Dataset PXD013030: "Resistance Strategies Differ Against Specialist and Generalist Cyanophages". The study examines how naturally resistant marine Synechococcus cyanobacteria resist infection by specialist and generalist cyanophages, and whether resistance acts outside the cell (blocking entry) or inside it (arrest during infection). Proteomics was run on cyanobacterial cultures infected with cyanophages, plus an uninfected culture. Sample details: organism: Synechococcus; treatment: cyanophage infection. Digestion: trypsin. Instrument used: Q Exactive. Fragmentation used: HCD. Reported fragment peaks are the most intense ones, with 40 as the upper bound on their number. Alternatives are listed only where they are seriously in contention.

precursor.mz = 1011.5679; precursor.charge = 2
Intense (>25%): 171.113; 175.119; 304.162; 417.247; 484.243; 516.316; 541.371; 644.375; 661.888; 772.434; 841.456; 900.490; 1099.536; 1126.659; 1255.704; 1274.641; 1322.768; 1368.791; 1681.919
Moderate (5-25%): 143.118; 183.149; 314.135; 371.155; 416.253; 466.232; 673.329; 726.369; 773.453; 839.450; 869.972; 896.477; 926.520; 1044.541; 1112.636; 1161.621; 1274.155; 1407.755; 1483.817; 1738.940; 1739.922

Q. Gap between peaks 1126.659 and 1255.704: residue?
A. The observed gap, 129.045, agrees with the residue mass of glutamate (E), 129.043.

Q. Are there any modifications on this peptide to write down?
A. No reportable modification.

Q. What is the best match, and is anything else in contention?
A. VALGPTDLELLQQQVLER 99%

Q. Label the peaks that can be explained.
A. a2 143.118; b2 171.113; y1 175.119; y2 304.162; internal PTD 314.135; internal GPTD 371.155; y3 417.247; y4 516.316; y5 644.375; y6 772.434; y14^2+ 841.456; y15^2+ 869.972; b9 896.477; y7 900.490; y16^2+ 926.520; y9 1126.659; y10 1255.704; y11 1368.791; y12 1483.817; y14 1681.919; y15 1738.940

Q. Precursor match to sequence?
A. Using the theoretical m/z of 1011.5651, one obtains an error of +2.7 ppm.